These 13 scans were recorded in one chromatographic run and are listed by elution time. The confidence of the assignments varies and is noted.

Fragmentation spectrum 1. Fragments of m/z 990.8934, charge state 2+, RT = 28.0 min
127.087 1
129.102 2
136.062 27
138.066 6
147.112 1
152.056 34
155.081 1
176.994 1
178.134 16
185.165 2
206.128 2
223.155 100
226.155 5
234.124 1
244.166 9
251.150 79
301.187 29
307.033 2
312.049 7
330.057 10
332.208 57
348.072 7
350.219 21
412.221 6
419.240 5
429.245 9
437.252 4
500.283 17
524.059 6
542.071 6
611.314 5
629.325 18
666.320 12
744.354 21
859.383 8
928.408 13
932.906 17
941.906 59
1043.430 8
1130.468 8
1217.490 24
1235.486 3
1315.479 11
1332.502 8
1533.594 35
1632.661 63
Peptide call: HIVSNDSSDS[+79.9663]DDEAQGPK
Assignment confidence: 90%
Could also be: HIVSNDSS[+79.9663]DSDDEAQGPK 5%
Precursor mass error: -1.2 ppm | Precursor neutral mass: 1979.772 Da | Order not fixed by the main ion series: H1-I2, N5-D6, S7-S10
Peak assignments, taking the likeliest candidate:
- 127.087: GP-28 internal
- 129.102: y1-18
- 147.112: y1
- 155.081: GP internal
- 223.155: a2
- 226.155: y2-18
- 244.166: y2
- 251.150: b2
- 301.187: y3
- 332.208: b3-18
- 350.219: b3
- 412.221: y4-17
- 419.240: b4-18
- 429.245: y4
- 437.252: b4
- 500.283: y5
- 611.314: y6-18
- 629.325: y6
- 666.320: b6
- 744.354: y7
- 859.383: y8
- 928.408: y9-98
- 941.906: precursor-98^2+
- 1043.430: y10-98
- 1130.468: y11-98
- 1217.490: y12-98
- 1315.479: y12
- 1533.594: y15-98
- 1632.661: y16-98

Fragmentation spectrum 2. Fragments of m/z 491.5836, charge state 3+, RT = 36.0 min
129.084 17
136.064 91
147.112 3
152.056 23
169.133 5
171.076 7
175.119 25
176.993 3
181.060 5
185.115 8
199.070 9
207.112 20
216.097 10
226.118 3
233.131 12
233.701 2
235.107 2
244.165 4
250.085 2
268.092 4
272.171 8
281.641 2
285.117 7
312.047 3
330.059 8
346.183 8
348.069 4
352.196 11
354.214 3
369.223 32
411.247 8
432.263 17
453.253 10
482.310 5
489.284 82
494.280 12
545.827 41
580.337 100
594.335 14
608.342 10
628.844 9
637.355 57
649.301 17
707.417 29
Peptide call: TNS[+79.9663]LNRPGALPPR
Assignment confidence: 99%
Could also be: none close
Precursor mass error: -0.5 ppm | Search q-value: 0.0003 | Precursor neutral mass: 1471.729 Da | Order not fixed by the main ion series: T1-N2, P7-A9
Peak assignments:
- 175.119: y1
- 185.115: y3^2+
- 199.070: b2-17
- 216.097: b2
- 226.118: PGA internal
- 272.171: y2
- 285.117: b3-98
- 352.196: y3-17
- 354.214: y7^2+
- 369.223: y3
- 432.263: y8^2+
- 482.310: y4
- 489.284: y9^2+
- 545.827: y10^2+
- 580.337: y11-98^2+
- 637.355: y12-98^2+
- 707.417: y7

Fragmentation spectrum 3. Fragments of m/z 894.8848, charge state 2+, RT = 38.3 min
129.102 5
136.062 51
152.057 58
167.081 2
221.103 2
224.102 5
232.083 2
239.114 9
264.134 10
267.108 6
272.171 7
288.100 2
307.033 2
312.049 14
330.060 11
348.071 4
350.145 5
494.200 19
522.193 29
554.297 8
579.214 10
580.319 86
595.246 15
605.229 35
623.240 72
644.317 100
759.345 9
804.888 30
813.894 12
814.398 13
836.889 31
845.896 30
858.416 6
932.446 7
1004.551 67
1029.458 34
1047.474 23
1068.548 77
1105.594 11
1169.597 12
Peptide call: GS[+79.9663]EEHTPLVDPQM[+15.9949]PR
Assignment confidence: 80%
Could also be: GSEEHT[+79.9663]PLVDPQM[+15.9949]PR 10%
Precursor neutral mass: 1787.755 Da
Peak assignments, taking the likeliest candidate:
- 272.171: y2
- 522.193: b5-98
- 580.319: y5-64
- 623.240: b6-98
- 644.317: y5
- 759.345: y6
- 845.896: precursor-98^2+
- 858.416: y7
- 932.446: b9-98
- 1004.551: y9-64
- 1047.474: b10-98
- 1068.548: y9
- 1105.594: y10-64
- 1169.597: y10

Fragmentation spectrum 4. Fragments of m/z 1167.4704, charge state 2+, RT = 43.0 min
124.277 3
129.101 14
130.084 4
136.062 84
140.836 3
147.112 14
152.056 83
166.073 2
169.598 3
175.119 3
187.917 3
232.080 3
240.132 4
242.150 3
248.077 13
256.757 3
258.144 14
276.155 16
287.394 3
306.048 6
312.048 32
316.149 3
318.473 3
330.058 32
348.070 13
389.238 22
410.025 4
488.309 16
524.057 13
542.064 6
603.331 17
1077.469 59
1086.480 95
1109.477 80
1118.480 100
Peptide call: ESVVS[+79.9663]GDDRAEEDM[+15.9949]DDVLEK
Assignment confidence: 85%
Could also be: ES[+79.9663]VVSGDDRAEEDM[+15.9949]DDVLEK 5%
Precursor mass error: +0.4 ppm | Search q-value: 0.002 | Precursor neutral mass: 2332.926 Da | Order not fixed by the main ion series: E1-V3, V4-E11, E12-D15
Peak assignments, taking the likeliest candidate:
- 129.101: y1-18
- 130.084: y1-17
- 147.112: y1
- 258.144: y2-18
- 276.155: y2
- 316.149: b3
- 389.238: y3
- 488.309: y4
- 603.331: y5
- 1109.477: y9
- 1118.480: precursor-98^2+

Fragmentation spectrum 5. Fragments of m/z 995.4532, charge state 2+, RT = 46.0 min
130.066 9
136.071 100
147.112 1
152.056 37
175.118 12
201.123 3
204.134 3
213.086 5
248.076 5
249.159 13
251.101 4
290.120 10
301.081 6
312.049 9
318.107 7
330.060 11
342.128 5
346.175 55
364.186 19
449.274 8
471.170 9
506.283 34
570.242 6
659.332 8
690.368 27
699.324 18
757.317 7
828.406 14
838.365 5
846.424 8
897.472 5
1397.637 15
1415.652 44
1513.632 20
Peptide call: ISYIPDEEVSS[+79.9663]PSPPHR
Assignment confidence: 70%
Could also be: ISYIPDEEVS[+79.9663]SPSPPHR 20%
Precursor neutral mass: 1988.892 Da
Peak assignments, taking the likeliest candidate:
- 175.118: y1
- 201.123: b2
- 213.086: PD internal
- 251.101: SY internal
- 342.128: PDE internal
- 346.175: b3-18
- 364.186: b3
- 471.170: PDEE internal
- 506.283: y4
- 570.242: PDEEV internal
- 690.368: y6
- 757.317: y13^2+
- 846.424: y8-98
- 1415.652: y13-98
- 1513.632: y13

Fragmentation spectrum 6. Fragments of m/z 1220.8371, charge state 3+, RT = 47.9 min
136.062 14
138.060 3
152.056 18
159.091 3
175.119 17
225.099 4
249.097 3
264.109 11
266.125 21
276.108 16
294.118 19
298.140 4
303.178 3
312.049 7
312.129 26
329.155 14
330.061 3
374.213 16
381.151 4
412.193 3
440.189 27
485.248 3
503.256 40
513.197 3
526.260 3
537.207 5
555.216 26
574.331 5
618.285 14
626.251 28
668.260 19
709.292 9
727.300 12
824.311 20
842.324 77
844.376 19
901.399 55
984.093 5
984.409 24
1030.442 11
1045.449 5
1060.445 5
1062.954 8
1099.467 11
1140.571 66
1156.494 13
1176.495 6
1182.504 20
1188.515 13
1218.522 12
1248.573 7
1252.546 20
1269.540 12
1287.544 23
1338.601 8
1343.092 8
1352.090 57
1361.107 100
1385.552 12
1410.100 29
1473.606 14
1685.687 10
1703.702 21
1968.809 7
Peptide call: SSHQDATDPEALWGVHQTEADS[+79.9663]TSEGPEDEAQR
Assignment confidence: 80%
Could also be: SSHQDATDPEALWGVHQTEADSTS[+79.9663]EGPEDEAQR 15%
Precursor neutral mass: 3659.489 Da
Peak assignments, taking the likeliest candidate:
- 159.091: Imm-W
- 175.119: y1
- 225.099: SH internal
- 266.125: HQ internal
- 294.118: b3-18
- 298.140: PEA internal
- 303.178: y2
- 312.129: b3
- 374.213: y3
- 381.151: HQD internal
- 412.193: a4
- 440.189: b4
- 485.248: y4-18
- 503.256: y4
- 537.207: b5-18
- 555.216: b5
- 618.285: y5
- 626.251: b6
- 709.292: b7-18
- 727.300: b7
- 824.311: b8-18
- 842.324: b8
- 844.376: y7
- 901.399: y8
- 1030.442: y9
- 1062.954: y20-98^2+
- 1099.467: y10-18
- 1218.522: y11
- 1252.546: b12
- 1287.544: y12-98
- 1361.107: y25-98^2+
- 1410.100: y25^2+
- 1473.606: y14-98
- 1703.702: y16-98
- 1968.809: y18-98

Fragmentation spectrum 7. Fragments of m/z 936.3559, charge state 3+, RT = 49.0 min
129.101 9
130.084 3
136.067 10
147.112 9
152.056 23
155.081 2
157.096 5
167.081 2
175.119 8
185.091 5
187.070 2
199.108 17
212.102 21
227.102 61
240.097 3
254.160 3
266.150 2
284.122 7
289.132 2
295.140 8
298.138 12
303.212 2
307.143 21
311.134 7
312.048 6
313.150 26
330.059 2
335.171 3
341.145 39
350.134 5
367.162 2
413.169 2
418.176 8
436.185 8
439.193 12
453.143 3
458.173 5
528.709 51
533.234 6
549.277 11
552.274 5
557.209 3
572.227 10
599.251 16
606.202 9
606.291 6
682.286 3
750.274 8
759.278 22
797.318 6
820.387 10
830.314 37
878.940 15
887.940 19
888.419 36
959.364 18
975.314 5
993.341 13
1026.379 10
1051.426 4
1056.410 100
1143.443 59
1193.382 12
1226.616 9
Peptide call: GGPEPPASSEMDDNS[+79.9663]LSPEAC[+57.0215]YEC[+57.0215]K
Assignment confidence: 50%
Could also be: GGPEPPASS[+79.9663]EMDDNSLSPEAC[+57.0215]YEC[+57.0215]K 25%; GGPEPPAS[+79.9663]SEMDDNSLSPEAC[+57.0215]YEC[+57.0215]K 25%
Precursor neutral mass: 2806.046 Da
Peak assignments, taking the likeliest candidate:
- 129.101: y1-18
- 130.084: y1-17
- 147.112: y1
- 155.081: GP internal
- 157.096: SP-28 internal
- 167.081: SP-18 internal
- 185.091: SP internal
- 199.108: PE-28 internal
- 212.102: b3
- 227.102: PE internal
- 266.150: PPA internal
- 284.122: GPE internal
- 289.132: y2-18
- 298.138: PEA internal
- 307.143: y2
- 313.150: a4
- 341.145: b4
- 418.176: y3-18
- 436.185: y3
- 453.143: C[+57.0215]YE internal
- 458.173: PEAC[+57.0215] internal
- 528.709: y8^2+
- 572.227: y9^2+
- 599.251: y4
- 606.291: b7
- 750.274: PEAC[+57.0215]YE internal
- 759.278: y5
- 830.314: y6
- 959.364: y7
- 1056.410: y8
- 1143.443: y9

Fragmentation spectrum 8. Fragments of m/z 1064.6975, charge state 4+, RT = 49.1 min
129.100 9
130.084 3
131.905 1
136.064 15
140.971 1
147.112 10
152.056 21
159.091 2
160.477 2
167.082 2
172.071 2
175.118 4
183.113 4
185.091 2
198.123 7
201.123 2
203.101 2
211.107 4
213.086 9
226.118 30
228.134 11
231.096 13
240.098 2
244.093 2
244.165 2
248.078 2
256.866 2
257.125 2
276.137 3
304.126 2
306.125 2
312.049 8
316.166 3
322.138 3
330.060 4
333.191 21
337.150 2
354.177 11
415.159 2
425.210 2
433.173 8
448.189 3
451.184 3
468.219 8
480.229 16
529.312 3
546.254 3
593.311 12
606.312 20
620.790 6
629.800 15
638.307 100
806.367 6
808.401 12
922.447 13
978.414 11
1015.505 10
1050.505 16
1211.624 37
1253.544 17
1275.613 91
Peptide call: YGTELNQGDM[+15.9949]KPPS[+79.9663]YDSDEGNETEVQPQQNSQLM[+15.9949]WK
Assignment confidence: 35%
Could also be: YGTELNQGDM[+15.9949]KPPSYDS[+79.9663]DEGNETEVQPQQNSQLM[+15.9949]WK 35%; YGTELNQGDM[+15.9949]KPPSYDSDEGNET[+79.9663]EVQPQQNSQLM[+15.9949]WK 15%
Precursor neutral mass: 4254.761 Da
Peak assignments, taking the likeliest candidate:
- 130.084: y1-17
- 147.112: y1
- 159.091: Imm-W
- 172.071: GN internal
- 198.123: QP-28 internal
- 203.101: TE-28 internal
- 213.086: TE-18 internal
- 226.118: QP internal
- 228.134: LN internal
- 231.096: TE internal
- 244.093: NE internal
- 257.125: QQ internal
- 276.137: M[+15.9949]K internal
- 304.126: b3-18
- 316.166: y2-17
- 322.138: b3
- 333.191: y2
- 354.177: QPQ internal
- 415.159: NQGD internal
- 433.173: b4-18
- 451.184: b4
- 468.219: PQQN internal
- 480.229: y3
- 529.312: y4-64
- 546.254: b5-18
- 593.311: y4
- 606.312: y10-64^2+
- 629.800: y10-17^2+
- 638.307: y10^2+
- 806.367: b7
- 808.401: y6
- 922.447: y7
- 978.414: b9
- 1050.505: y8
- 1253.544: b11
- 1275.613: y10

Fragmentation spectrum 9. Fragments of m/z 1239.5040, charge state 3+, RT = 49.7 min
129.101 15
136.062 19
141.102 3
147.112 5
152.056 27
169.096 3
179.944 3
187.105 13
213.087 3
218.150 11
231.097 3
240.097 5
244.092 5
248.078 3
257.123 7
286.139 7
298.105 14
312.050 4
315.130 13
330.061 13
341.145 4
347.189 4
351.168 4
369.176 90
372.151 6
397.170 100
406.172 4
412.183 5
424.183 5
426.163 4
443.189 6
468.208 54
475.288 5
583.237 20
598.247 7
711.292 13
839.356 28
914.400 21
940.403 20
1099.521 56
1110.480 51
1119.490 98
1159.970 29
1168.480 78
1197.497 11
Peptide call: [-17.0265]-QADVADQQTTELPAENGETENQS[+79.9663]PAS[+79.9663]EEEKEAK
Assignment confidence: 80%
Could also be: [-17.0265]-QADVADQQTTELPAENGET[+79.9663]ENQSPAS[+79.9663]EEEKEAK 10%
Precursor neutral mass: 3715.490 Da
Peak assignments, taking the likeliest candidate:
- 129.101: y1-18
- 141.102: PA-28 internal
- 147.112: y1
- 169.096: PA internal
- 213.087: TE-18 internal
- 218.150: y2
- 231.097: TE internal
- 244.092: DQ internal
- 257.123: QQ internal
- 286.139: ADV internal
- 298.105: b3
- 315.130: ADQ internal
- 347.189: y3
- 369.176: a4
- 372.151: DQQ internal
- 397.170: b4
- 412.183: PAEN internal
- 443.189: ADQQ internal
- 468.208: b5
- 475.288: y4
- 583.237: b6
- 598.247: PAENGE internal
- 711.292: b7
- 839.356: b8
- 940.403: b9
- 1099.521: y10-98
- 1168.480: y21-98^2+
- 1197.497: y10

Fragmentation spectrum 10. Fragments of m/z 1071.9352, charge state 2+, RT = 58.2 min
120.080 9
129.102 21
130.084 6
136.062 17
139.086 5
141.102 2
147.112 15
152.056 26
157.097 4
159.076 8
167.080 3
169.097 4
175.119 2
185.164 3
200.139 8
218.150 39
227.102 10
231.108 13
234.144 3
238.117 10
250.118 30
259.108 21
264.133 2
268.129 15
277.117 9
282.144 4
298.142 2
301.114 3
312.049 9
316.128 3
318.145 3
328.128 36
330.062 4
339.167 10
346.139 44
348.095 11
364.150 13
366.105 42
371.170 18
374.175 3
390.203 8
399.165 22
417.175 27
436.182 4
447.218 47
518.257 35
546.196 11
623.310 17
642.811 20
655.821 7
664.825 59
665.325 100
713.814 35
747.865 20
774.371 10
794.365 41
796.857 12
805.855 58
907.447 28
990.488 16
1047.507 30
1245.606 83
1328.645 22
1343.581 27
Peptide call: EFSAPST[+79.9663]PTGT[+79.9663]LEFAGGDAK
Assignment confidence: 80%
Could also be: EFSAPS[+79.9663]TPTGT[+79.9663]LEFAGGDAK 15%
Precursor neutral mass: 2141.856 Da
Peak assignments, taking the likeliest candidate:
- 120.080: Imm-F
- 129.102: y1-18
- 130.084: y1-17
- 141.102: AP-28 internal
- 147.112: y1
- 159.076: SA internal
- 169.097: AP internal
- 200.139: y2-18
- 218.150: y2
- 259.108: b2-18
- 277.117: b2
- 301.114: AGGD internal
- 346.139: b3-18
- 348.095: PST[+79.9663]-18 internal
- 364.150: b3
- 366.105: PST[+79.9663] internal
- 390.203: LEF internal
- 417.175: b4-18
- 447.218: y5
- 518.257: y6
- 623.310: y13-98^2+
- 665.325: y7
- 713.814: y14-98^2+
- 794.365: y8
- 805.855: y16-98^2+
- 907.447: y9
- 990.488: y10-98
- 1047.507: y11-98
- 1245.606: y13-98
- 1343.581: y13

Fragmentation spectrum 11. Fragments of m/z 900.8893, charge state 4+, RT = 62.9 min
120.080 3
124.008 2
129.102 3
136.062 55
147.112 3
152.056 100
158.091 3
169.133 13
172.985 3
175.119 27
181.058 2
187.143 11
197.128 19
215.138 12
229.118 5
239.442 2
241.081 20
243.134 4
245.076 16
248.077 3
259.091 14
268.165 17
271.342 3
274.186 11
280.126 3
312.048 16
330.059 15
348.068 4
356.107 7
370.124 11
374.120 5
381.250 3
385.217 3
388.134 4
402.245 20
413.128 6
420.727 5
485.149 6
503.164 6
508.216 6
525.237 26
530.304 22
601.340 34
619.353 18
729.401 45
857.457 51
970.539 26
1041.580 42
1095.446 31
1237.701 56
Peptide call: GNNS[+79.9663]AVGS[+79.9663]NADLTIEEDEEEEPVALQQAQQVR
Assignment confidence: 50%
Could also be: GNNS[+79.9663]AVGSNADLT[+79.9663]IEEDEEEEPVALQQAQQVR 35%
Precursor neutral mass: 3599.528 Da
Peak assignments, taking the likeliest candidate:
- 158.091: y1-17
- 169.133: PV-28 internal
- 175.119: y1
- 187.143: LT-28 internal
- 197.128: PV internal
- 215.138: LT internal
- 229.118: DL internal
- 241.081: EE-18 internal
- 243.134: IE internal
- 245.076: ED internal
- 259.091: EE internal
- 268.165: PVA internal
- 274.186: y2
- 356.107: EED-18 internal
- 370.124: EEE-18 internal
- 374.120: EED internal
- 381.250: PVAL internal
- 385.217: y3-17
- 388.134: EEE internal
- 402.245: y3
- 503.164: EEDE internal
- 525.237: b6-98
- 530.304: y4
- 601.340: y5
- 619.353: y11^2+
- 729.401: y6
- 857.457: y7
- 970.539: y8
- 1041.580: y9
- 1237.701: y11

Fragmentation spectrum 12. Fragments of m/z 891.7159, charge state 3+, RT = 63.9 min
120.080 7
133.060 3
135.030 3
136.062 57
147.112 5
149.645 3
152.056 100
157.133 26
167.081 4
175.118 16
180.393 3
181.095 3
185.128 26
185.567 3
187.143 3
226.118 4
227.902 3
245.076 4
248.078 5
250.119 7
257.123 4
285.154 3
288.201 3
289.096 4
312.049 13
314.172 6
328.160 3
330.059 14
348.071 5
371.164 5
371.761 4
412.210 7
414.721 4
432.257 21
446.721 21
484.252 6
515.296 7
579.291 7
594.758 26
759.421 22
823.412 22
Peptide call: ALEYSNGIFDC[+57.0215]QSPTS[+79.9663]PFM[+15.9949]GSLR
Assignment confidence: 85%
Could also be: none close
Precursor mass error: -1.1 ppm | Precursor neutral mass: 2672.126 Da | Order not fixed by the main ion series: A1-L2, Y4-S13, P14-S16, P17-F18, G20-S21
Peak assignments:
- 120.080: Imm-F
- 157.133: a2
- 175.118: y1
- 185.128: b2
- 285.154: NGI internal
- 288.201: y2
- 314.172: b3
- 412.210: y7^2+
- 432.257: y4
- 446.721: y8-98^2+
- 515.296: y5-64
- 579.291: y5
- 594.758: y10^2+
- 823.412: y7

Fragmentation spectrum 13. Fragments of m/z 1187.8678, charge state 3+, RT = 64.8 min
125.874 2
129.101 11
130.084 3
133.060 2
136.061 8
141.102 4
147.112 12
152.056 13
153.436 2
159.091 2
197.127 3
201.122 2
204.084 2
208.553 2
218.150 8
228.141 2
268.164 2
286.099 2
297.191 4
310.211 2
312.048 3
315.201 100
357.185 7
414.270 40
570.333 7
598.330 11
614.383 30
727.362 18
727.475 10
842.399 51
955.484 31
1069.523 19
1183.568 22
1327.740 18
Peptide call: RAEQIEDINNTGTES[+79.9663]AS[+79.9663]EEGDDSLLITVVPAK
Assignment confidence: 30%
Could also be: RAEQIEDINNTGT[+79.9663]ESAS[+79.9663]EEGDDSLLITVVPAK 10%; RAEQIEDINNTGT[+79.9663]ES[+79.9663]ASEEGDDSLLITVVPAK 10%; RAEQIEDINNT[+79.9663]GTESAS[+79.9663]EEGDDSLLITVVPAK 10%
Precursor neutral mass: 3560.582 Da
Peak assignments, taking the likeliest candidate:
- 129.101: y1-18
- 130.084: y1-17
- 147.112: y1
- 197.127: VP internal
- 201.122: y2-17
- 218.150: y2
- 268.164: VPA internal
- 297.191: y3-18
- 315.201: y3
- 357.185: b3
- 414.270: y4
- 570.333: a5
- 598.330: b5
- 614.383: y6
- 727.362: b6
- 727.475: y7
- 842.399: b7
- 955.484: b8
- 1069.523: b9
- 1183.568: b10
- 1327.740: y13

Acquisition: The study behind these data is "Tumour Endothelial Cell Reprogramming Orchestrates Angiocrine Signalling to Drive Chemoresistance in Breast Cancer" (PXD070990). This one is from Mus musculus. Sample conditions: strain: MMTV-PyMT tumour-derived cancer cells; material: cultured tumour epithelial cells; time: 2 days; extract: phosphopeptides (TiO2 enrichment). Digestion enzyme: trypsin. Source instrument: Q Exactive.